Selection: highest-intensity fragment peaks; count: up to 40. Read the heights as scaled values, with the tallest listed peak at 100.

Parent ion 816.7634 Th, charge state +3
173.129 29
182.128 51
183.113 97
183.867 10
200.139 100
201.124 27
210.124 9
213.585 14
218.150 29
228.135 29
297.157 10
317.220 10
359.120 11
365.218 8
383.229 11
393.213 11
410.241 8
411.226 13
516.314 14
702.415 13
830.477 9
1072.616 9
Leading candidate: QVSLLDQDYAKDNKQSVAQVAK
Probability: 0.90
Competing matches: none close
Elemental formula: C105H174N30O37 | Monoisotopic mass: 2447.2656 Da | Precursor mass error: +1.1 ppm | Intensity explained: 56% | Bonds covered: 7 of 21 | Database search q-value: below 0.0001 | Order not shown by the fragments: Q1-V2, S3-D12, N13-K14, S16-V17, A18-Q19, A21-K22
Assignments:
218.150  y2
317.220  y3
516.314  y5
702.415  y7
830.477  y8
1072.616  y10
228.135  b2
201.124  y2-NH3
210.124  b2-H2O
297.157  b3-H2O
410.241  b4-H2O
411.226  b4-NH3
200.139  a2
359.120  int DQD

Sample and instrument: Taxon: Microbacterium sp. LEw-1055. Shotgun proteomics of the bacterium Microbacterium lemovicicum Viu22 exposed to 10 µM uranyl nitrate versus an untreated control, sampled at 30 min, 4 h and 24 h. Proteins were identified against a database derived from the strain's complete genome. enzyme=trypsin. Which instrument? Q Exactive HF.